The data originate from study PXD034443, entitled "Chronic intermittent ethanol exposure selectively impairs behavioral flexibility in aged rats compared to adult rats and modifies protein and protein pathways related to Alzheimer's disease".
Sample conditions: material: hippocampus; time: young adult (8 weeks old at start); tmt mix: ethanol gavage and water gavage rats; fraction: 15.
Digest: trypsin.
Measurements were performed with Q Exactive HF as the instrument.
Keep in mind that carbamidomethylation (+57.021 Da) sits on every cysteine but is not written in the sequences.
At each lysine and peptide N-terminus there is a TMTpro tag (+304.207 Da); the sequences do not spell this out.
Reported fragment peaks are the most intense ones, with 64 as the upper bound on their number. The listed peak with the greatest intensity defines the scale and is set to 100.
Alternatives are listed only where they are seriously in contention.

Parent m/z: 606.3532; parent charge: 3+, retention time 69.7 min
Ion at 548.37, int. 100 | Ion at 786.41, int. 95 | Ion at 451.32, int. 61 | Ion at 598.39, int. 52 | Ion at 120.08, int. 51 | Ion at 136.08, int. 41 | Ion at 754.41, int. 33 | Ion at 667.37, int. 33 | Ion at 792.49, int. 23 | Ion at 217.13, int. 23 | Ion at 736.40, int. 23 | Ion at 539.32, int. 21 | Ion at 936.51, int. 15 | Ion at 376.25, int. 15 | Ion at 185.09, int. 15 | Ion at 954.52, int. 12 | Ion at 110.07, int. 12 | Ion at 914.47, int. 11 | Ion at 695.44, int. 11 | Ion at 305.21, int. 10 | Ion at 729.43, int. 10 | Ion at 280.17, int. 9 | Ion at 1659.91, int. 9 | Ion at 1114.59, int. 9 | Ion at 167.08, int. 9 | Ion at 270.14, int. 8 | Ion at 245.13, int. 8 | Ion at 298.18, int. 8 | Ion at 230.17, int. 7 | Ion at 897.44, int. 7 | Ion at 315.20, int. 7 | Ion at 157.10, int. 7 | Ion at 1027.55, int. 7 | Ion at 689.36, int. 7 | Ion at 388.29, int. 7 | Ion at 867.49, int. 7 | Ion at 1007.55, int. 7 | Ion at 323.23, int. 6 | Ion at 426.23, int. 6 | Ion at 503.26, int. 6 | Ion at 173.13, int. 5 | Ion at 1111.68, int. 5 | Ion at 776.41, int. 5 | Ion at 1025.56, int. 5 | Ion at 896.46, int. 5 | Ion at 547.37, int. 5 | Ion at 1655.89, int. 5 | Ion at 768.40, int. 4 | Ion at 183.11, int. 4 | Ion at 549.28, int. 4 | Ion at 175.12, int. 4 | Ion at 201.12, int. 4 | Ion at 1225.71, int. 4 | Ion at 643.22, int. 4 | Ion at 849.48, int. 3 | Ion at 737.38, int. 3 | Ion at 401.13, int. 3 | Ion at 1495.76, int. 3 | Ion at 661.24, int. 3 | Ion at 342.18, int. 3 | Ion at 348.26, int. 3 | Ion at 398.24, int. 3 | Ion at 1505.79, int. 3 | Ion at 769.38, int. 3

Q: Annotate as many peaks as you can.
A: 451.32 is y1 | 548.37 is y2 | 695.44 is y3 | 792.49 is y4 | 376.25 is b1 | 539.32 is b2 | 667.37 is b3 | 754.41 is b4 | 867.49 is b5 | 954.52 is b6 | 1025.56 is b7 | 736.40 is b4-H2O | 737.38 is b4-NH3 | 849.48 is b5-H2O | 936.51 is b6-H2O | 1007.55 is b7-H2O | 348.26 is a1 | 173.13 is internal-SL-CO | 183.11 is internal-SL-H2O | 201.12 is internal-SL | 217.13 is internal-PF-CO | 245.13 is internal-PF | 120.08 is immonium F | 136.08 is immonium Y | 305.21 is tag ion

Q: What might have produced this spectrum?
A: AYQSLSAPFPK, firm

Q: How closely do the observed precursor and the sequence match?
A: Theoretical m/z 606.3533; mass error -0.1 ppm.

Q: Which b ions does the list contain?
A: b1, b2, b3, b4, b5, b6 and b7.

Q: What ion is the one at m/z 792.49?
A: m/z 792.49 is y4: the last 4 residues (PFPK), charge 1+.

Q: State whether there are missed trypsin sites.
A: Missed cleavages: none.